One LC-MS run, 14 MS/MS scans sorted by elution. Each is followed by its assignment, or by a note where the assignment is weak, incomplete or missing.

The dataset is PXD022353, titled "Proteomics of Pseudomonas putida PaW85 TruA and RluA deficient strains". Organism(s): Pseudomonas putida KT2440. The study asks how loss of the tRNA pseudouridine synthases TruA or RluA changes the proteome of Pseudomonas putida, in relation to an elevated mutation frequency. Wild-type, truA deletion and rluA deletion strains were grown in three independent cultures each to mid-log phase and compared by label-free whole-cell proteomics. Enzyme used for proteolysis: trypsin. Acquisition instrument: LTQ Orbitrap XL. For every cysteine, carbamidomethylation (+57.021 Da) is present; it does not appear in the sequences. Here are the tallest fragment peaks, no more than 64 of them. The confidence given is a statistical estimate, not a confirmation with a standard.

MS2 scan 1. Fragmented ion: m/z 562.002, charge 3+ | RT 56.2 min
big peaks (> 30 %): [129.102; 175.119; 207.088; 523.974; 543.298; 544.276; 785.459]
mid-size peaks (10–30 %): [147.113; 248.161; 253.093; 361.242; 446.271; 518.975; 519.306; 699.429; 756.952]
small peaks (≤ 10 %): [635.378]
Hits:
- IGDKVSIRETRPLAK isolated at M+1: 90%
Fragment annotation:
m/z 129.102: y1-H2O
m/z 147.113: y1
m/z 523.974: y14 3+
m/z 543.298: int(RETR)
m/z 635.378: y11 2+
m/z 699.429: y12 2+
m/z 756.952: y13 2+
m/z 785.459: y14 2+

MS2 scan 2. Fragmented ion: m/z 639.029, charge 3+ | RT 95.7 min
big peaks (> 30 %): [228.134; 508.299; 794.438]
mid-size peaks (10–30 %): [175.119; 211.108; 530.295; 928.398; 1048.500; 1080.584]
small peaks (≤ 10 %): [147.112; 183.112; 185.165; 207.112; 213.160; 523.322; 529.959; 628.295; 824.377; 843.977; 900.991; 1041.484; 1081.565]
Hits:
- LNVPVALRDAKNDPVHR isolated at M+1: 90%
Fragment annotation:
m/z 175.119: y1
m/z 211.108: b2-NH3
m/z 228.134: b2
m/z 508.299: y4
m/z 523.322: b5
m/z 529.959: y14 3+
m/z 530.295: y14 3+ isotope
m/z 794.438: y14 2+
m/z 843.977: y15 2+
m/z 900.991: y16 2+

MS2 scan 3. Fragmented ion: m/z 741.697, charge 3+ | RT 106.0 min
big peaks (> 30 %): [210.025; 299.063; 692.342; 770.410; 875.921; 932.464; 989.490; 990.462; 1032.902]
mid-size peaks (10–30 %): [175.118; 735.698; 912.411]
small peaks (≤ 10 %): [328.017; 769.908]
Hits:
- FPNIGGPRKDDICYATQNR isolated at M+1: 90%
Fragment annotation:
m/z 175.118: y1
m/z 692.342: y18 3+
m/z 735.698: precursor-NH3 3+
m/z 875.921: y15 2+
m/z 912.411: y7
m/z 932.464: y16 2+
m/z 989.490: y17 2+

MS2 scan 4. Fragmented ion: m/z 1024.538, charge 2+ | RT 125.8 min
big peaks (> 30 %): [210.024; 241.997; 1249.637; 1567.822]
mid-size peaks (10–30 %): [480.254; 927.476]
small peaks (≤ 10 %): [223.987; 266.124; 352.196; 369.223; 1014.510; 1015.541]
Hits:
- LTHQPLETLSPPEDIASAK isolated at M+1: 60%
Fragment annotation:
m/z 352.196: b3
m/z 480.254: b4
m/z 927.476: y9
m/z 1014.510: y10
m/z 1567.822: y15

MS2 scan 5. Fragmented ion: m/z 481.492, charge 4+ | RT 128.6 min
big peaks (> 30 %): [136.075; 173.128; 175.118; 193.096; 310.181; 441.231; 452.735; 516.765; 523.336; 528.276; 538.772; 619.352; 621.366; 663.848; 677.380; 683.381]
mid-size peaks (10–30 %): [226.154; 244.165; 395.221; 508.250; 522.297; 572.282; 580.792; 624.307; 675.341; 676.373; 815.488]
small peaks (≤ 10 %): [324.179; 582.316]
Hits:
- LREEFSQQDVDRLMR isolated at M+1: 99%
Fragment annotation:
m/z 175.118: y1
m/z 395.221: y6 2+
m/z 452.735: y7 2+
m/z 508.250: y8-NH3 2+
m/z 516.765: y8 2+
m/z 528.276: b4
m/z 572.282: y9-NH3 2+
m/z 580.792: y9 2+
m/z 624.307: y10 2+
m/z 675.341: b5

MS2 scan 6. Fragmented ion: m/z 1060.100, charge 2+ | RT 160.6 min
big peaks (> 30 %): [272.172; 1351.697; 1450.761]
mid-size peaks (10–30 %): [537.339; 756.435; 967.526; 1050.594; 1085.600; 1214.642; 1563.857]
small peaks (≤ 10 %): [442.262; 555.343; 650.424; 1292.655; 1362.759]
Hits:
- LAGTVLLVHETLDQVKEPR isolated at M+1: 99%
Fragment annotation:
m/z 272.172: y2
m/z 442.262: b5
m/z 537.339: b6-H2O
m/z 555.343: b6
m/z 650.424: b7-H2O
m/z 756.435: y6
m/z 967.526: y17 2+
m/z 1050.594: precursor-H2O 2+
m/z 1085.600: y9
m/z 1214.642: y10
m/z 1351.697: y11
m/z 1362.759: b13
m/z 1450.761: y12
m/z 1563.857: y13

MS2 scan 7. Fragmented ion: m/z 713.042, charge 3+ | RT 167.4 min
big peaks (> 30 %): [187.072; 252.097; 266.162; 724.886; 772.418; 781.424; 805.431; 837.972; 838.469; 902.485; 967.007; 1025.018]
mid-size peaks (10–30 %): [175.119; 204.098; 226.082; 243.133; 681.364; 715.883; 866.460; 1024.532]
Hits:
- HKLTQQFVELHSLLEENA isolated at M+1: 90%
Fragment annotation:
m/z 187.072: y2-NH3
m/z 204.098: y2
m/z 243.133: int(EL)
m/z 266.162: b2
m/z 681.364: b11 2+
m/z 715.883: b12-H2O 2+
m/z 724.886: b12 2+
m/z 772.418: b13-H2O 2+
m/z 781.424: b13 2+
m/z 837.972: b14 2+
m/z 838.469: b14 2+ isotope
m/z 866.460: b7-NH3
m/z 902.485: b15 2+
m/z 967.007: b16 2+

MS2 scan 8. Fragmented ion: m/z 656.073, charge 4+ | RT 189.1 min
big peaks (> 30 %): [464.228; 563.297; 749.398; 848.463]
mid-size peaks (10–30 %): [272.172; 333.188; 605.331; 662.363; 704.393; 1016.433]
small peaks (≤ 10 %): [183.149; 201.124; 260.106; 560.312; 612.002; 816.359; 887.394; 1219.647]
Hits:
- MQEELANAEVTGQSGGGLVSVVMTGR isolated at M+1: 90%
Fragment annotation:
m/z 201.124: int(VT)
m/z 260.106: b2
m/z 333.188: y3
m/z 464.228: y4
m/z 563.297: y5
m/z 662.363: y6
m/z 749.398: y7
m/z 816.359: b7
m/z 848.463: y8
m/z 887.394: b8
m/z 1016.433: b9
m/z 1219.647: y13

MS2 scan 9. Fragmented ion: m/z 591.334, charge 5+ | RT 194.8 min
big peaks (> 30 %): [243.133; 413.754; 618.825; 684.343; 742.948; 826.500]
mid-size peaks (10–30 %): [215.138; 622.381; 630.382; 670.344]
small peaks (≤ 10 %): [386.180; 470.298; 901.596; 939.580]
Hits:
- RGGDLGEIRPGQMVGAIDQVIFKKPLR isolated at M+2: 60%
Fragment annotation:
m/z 215.138: int(EI-CO)
m/z 243.133: int(EI)
m/z 386.180: b4
m/z 618.825: b12 2+
m/z 622.381: y10 2+
m/z 684.343: b13 2+
m/z 742.948: y13 2+
m/z 901.596: y7

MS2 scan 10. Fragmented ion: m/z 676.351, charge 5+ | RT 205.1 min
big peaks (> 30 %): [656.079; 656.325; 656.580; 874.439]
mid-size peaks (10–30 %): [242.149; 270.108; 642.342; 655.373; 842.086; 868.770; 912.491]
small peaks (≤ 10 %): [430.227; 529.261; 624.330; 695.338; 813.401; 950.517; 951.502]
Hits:
- GLAIDTALPSGEEFPRFTEFWVEKPKPADK isolated at M+2: 60%
Fragment annotation:
m/z 242.149: b3
m/z 430.227: y4
m/z 624.330: b7-H2O
m/z 642.342: b7
m/z 655.373: y6
m/z 842.086: y21 3+
m/z 874.439: y22 3+

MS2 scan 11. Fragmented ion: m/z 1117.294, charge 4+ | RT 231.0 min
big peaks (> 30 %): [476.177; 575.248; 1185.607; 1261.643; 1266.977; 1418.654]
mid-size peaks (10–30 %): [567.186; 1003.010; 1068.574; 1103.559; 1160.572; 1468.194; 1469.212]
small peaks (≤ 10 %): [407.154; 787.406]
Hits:
- DYQCVPFPGTEKAFLYNIDSLVVFKQNDAGTSAGQQDIAR isolated at M+3: 45%
- DYQCVPFPGTEKAFLYN[Deamidated]IDSLVVFKQNDAGTSAGQQDIAR isolated at M+2: 15%
Fragment annotation, assuming the first:
m/z 407.154: b3
m/z 567.186: b4
m/z 787.406: y7
m/z 1003.010: y19 2+
m/z 1103.559: y11
m/z 1160.572: y22 2+

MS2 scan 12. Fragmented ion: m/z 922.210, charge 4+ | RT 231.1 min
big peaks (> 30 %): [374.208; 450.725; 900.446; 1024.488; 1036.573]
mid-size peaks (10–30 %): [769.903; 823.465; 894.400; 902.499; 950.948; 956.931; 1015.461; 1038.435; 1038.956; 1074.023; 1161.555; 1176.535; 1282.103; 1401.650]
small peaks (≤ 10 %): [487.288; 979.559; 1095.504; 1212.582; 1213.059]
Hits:
- VIRVPEEVGGPGANYVFLSSMIHAHADDLFQGMK isolated at M+1: 85%
Fragment annotation:
m/z 769.903: b15 2+
m/z 823.465: b7
m/z 894.400: y16 2+
m/z 950.948: y17 2+
m/z 979.559: b9
m/z 1024.488: y9
m/z 1036.573: b10
m/z 1074.023: y19 2+
m/z 1161.555: y10
m/z 1212.582: y21 2+

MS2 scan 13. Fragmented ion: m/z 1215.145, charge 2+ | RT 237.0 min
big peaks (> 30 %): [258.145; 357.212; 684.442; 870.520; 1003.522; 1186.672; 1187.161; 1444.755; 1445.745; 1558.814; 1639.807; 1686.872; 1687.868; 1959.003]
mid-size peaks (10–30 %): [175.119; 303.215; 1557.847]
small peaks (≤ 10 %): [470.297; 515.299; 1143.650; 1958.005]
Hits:
- SAVVLGDVEIGEDSSVWPLTVVR isolated at M+2: 90%
Fragment annotation:
m/z 175.119: y1
m/z 258.145: b3
m/z 357.212: b4
m/z 470.297: b5
m/z 684.442: y6
m/z 870.520: y7
m/z 1143.650: y10
m/z 1444.755: y13
m/z 1686.872: y15
m/z 1687.868: y15 isotope
m/z 1958.005: y18
m/z 1959.003: y18 isotope

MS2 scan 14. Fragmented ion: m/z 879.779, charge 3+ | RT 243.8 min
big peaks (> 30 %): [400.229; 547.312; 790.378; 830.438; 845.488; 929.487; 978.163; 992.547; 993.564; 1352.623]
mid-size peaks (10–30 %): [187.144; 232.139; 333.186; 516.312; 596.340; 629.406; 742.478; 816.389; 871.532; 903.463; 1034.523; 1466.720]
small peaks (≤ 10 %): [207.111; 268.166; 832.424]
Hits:
- ATQMALEAIQILGGN[Deamidated]GYINEFPAGR isolated at M+2: 90%
Fragment annotation:
m/z 232.139: y2
m/z 400.229: y4
m/z 790.378: y7
m/z 816.389: b8
m/z 903.463: y8
m/z 929.487: b9
m/z 1352.623: y13